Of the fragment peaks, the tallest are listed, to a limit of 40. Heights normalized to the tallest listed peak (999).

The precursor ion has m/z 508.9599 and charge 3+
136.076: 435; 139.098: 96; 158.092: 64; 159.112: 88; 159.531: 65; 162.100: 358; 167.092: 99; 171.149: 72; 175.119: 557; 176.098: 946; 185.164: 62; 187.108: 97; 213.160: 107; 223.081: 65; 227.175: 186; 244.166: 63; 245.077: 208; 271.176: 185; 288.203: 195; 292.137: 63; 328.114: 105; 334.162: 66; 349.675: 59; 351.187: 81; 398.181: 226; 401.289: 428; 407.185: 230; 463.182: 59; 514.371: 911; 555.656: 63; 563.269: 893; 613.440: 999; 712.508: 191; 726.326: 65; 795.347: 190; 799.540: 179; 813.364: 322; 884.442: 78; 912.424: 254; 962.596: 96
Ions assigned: [(175.119, "y1 +R"), (288.203, "y2 +L"), (401.289, "y3 +L"), (514.371, "y4 +L"), (613.440, "y5 +V"), (712.508, "y6 +V"), (799.540, "y7 +S"), (962.596, "y8 +Y"), (351.187, "b2 +(+57.02)-RH"), (176.098, "b2^2+"), (563.269, "b4 +PD"), (726.326, "b5 +Y"), (813.364, "b6 +S"), (407.185, "b6^2+"), (912.424, "b7 +V"), (158.092, "y1-17"), (271.176, "y2-17"), (334.162, "b2-17"), (167.092, "b2-18^2+"), (795.347, "b6-18"), (398.181, "b6-18^2+"), (884.442, "a7"), (159.112, "internal SV-28"), (185.164, "internal VL-28"), (187.108, "internal SV"), (213.160, "internal VL"), (227.175, "internal LL"), (463.182, "internal PDYS"), (136.076, "immonium Y")]
First choice: (+57.02)-RHPDYSVVLLLR
Confidence: 0.60
Not ruled out: RH(+57.02)PDYSVVLLLR (prob. 0.15); anything else (prob. 0.25)
These differ only in where the modification sits.
Neutral mass: 1523.858 Da

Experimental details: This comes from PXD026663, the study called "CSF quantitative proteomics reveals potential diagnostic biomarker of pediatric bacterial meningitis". The origin of the sample is Homo sapiens. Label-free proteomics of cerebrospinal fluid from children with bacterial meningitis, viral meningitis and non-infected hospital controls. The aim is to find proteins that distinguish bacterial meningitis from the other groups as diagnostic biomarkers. enzyme=trypsin. MS used: Q Exactive. Peaks come from MaxQuant's processed lists, in which most multiply charged fragments are given as 1+.